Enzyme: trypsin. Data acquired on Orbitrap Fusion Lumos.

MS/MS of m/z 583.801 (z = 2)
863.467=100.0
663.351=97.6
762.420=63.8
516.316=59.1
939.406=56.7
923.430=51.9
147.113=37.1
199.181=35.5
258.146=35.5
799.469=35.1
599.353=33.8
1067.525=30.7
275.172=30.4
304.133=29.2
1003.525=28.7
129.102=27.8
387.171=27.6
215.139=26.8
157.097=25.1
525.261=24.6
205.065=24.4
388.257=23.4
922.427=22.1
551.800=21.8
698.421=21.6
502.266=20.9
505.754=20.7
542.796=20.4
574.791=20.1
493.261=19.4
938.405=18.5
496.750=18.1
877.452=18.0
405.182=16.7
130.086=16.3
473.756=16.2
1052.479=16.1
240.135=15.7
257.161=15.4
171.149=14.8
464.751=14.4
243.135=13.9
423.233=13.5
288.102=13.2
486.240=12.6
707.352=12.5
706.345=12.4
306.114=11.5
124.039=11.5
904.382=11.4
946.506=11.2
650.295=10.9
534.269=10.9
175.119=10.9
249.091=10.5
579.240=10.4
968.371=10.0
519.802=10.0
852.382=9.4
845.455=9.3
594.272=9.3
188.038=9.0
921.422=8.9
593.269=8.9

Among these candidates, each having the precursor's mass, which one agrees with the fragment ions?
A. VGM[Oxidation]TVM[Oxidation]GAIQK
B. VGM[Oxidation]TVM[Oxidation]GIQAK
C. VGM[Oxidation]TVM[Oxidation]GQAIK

A, i.e. VGM[Oxidation]TVM[Oxidation]GAIQK. Match counts for b and y ions: 13 for A, 11 for B and 11 for C.

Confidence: confident, 99%
Peak assignments: 147.113 -> y1, 275.172 -> y2, 388.257 -> y3, 516.316 -> y5, 663.351 -> y6, 762.420 -> y7, 863.467 -> y8, 505.754 -> y9 2+, 1067.525 -> y10, 534.269 -> y10 2+, 157.097 -> b2, 304.133 -> b3, 405.182 -> b4, 130.086 -> y1-NH3, 257.161 -> y2-H2O, 258.146 -> y2-NH3, 599.353 -> y6-CH4SO, 698.421 -> y7-CH4SO, 799.469 -> y8-CH4SO, 845.455 -> y8-H2O, 423.233 -> y8-H2O 2+, 946.506 -> y9-CH4SO, 473.756 -> y9-CH4SO 2+, 496.750 -> y9-H2O 2+, 1003.525 -> y10-CH4SO, 502.266 -> y10-CH4SO 2+, 525.261 -> y10-H2O 2+, 240.135 -> b3-CH4SO, 387.171 -> b4-H2O, 486.240 -> b5-H2O, 129.102 -> a2, 551.800 -> p-CH4SO 2+, 574.791 -> p-H2O 2+, 205.065 -> internal GM[Oxidation], 249.091 -> internal M[Oxidation]T, 288.102 -> internal GM[Oxidation]T-H2O, 306.114 -> internal GM[Oxidation]T